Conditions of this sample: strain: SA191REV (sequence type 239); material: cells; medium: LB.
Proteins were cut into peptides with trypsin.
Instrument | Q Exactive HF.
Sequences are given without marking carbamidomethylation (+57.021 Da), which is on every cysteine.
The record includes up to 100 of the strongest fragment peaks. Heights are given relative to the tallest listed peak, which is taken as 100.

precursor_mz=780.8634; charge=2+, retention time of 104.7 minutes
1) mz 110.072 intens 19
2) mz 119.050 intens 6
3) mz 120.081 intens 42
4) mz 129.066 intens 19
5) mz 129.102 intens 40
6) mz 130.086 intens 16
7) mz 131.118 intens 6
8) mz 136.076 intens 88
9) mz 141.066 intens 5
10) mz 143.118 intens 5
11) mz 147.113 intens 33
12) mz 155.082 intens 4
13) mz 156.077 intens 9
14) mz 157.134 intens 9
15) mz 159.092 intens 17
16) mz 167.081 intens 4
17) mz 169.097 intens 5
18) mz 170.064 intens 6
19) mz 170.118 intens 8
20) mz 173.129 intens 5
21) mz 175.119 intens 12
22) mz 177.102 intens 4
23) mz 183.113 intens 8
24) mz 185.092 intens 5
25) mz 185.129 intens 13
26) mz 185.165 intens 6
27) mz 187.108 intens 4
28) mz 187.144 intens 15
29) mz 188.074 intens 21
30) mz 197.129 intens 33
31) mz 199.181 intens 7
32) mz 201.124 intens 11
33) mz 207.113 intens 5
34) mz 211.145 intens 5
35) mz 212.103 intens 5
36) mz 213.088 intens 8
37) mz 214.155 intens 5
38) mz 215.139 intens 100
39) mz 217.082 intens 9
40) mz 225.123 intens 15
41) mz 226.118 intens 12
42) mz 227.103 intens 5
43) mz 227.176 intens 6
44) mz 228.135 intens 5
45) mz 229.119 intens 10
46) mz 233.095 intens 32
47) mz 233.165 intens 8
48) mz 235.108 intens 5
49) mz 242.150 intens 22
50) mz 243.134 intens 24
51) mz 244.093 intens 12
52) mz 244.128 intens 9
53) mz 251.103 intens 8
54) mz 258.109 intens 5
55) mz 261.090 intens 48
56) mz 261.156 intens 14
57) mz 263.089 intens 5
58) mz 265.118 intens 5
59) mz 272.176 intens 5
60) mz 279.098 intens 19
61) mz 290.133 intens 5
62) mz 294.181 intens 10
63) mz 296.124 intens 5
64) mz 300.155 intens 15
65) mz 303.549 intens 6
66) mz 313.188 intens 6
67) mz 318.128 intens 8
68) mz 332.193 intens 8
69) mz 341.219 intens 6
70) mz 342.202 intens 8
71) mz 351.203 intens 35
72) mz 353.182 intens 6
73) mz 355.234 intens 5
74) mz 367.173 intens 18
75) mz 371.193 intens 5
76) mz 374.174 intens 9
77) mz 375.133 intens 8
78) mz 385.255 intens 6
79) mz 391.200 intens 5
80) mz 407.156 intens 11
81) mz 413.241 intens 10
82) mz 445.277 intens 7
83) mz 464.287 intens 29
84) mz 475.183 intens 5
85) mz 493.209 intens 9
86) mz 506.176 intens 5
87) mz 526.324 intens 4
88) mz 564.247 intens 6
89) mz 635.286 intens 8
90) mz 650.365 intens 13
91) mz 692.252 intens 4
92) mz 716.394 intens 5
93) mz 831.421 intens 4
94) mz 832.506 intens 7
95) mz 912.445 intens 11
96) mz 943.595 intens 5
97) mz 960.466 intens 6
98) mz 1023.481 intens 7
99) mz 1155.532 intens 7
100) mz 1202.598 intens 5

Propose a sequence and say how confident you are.
1. EIYDQMMWIGFK (prob. 99%)

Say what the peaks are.
147.113 y1 | 294.181 y2 | 351.203 y3 | 464.287 y4 | 650.365 y5 | 912.445 y7 | 1155.532 y9 | 243.134 b2 | 129.102 y1-H2O | 130.086 y1-NH3 | 1023.481 y8-NH3 | 225.123 b2-H2O | 215.139 a2 | 375.133 internal DQM | 407.156 internal YDQ | 506.176 internal DQMM | 120.081 F immonium | 136.076 Y immonium | 159.092 W immonium

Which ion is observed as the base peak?
The peak at m/z 215.139 comes from a2, that is, the first 2 residues (EI), charge 1+, minus CO.